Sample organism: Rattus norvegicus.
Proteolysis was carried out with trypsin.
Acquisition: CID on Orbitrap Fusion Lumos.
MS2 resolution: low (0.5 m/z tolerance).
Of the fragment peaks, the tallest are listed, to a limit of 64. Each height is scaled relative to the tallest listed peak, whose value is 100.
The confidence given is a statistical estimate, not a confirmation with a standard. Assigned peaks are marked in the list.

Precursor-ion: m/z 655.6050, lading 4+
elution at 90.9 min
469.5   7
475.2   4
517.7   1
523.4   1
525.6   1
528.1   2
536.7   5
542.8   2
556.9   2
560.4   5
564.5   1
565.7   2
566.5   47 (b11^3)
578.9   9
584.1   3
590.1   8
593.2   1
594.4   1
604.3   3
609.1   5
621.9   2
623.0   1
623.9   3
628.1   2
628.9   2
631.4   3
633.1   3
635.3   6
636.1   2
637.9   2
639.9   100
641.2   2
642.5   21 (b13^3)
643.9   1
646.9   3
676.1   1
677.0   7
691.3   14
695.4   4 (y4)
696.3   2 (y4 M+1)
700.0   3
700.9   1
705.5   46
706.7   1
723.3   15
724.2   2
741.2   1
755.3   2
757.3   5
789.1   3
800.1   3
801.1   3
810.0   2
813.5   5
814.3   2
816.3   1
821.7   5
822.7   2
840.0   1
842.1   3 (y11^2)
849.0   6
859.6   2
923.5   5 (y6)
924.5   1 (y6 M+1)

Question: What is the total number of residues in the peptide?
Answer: It contains 17 residues.

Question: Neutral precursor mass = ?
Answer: Neutral mass = 4 × (m/z − 1.00728) = 2618.391 Da.

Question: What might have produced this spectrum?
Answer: (+229.16)-LHERGDASK(+229.16)EDIDTAM(+15.99)K(+229.16)
Probability correct: 0.95

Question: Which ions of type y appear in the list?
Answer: y4, y6 and y11.

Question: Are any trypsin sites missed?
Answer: Yes, 2; the enzyme did not cut after R4 and K9.

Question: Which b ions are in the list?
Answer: b11 and b13.

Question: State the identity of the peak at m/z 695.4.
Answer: The ion at m/z 695.4 is y4, corresponding to the last 4 residues (TAMK), charge 1+.